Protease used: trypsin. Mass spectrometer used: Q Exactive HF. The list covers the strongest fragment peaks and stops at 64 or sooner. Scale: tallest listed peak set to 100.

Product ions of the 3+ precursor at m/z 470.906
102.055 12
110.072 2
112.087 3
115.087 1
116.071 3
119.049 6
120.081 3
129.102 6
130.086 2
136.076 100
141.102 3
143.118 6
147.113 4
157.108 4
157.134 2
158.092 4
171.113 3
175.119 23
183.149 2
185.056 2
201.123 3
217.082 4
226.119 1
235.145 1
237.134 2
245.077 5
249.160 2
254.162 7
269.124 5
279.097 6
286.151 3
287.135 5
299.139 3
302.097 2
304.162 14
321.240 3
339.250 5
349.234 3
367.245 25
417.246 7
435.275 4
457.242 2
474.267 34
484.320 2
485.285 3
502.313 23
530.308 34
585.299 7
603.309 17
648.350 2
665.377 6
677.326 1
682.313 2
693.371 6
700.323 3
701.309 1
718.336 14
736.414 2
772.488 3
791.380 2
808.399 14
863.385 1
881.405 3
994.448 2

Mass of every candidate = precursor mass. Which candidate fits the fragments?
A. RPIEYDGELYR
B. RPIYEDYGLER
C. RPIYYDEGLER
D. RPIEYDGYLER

C

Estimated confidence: confident
Annotated peaks: 175.119 y_1, 304.162 y_2, 417.246 y_3, 474.267 y_4, 603.309 y_5, 718.336 y_6, 881.405 y_7, 254.162 b_2, 367.245 b_3, 530.308 b_4, 693.371 b_5, 808.399 b_6, 157.108 y_1-H2O, 158.092 y_1-NH3, 286.151 y_2-H2O, 287.135 y_2-NH3, 457.242 y_4-NH3, 585.299 y_5-H2O, 700.323 y_6-H2O, 701.309 y_6-NH3, 863.385 y_7-H2O, 237.134 b_2-NH3, 349.234 b_3-H2O, 791.380 b_6-NH3, 339.250 a_3, 502.313 a_4, 665.377 a_5, 143.118 int(GL-CO), 171.113 int(GL), 217.082 int(DE-CO), 245.077 int(DE), 279.097 int(YD), 302.097 int(DEG), 102.055 imm. E, 112.087 imm. R-NH3, 136.076 imm. Y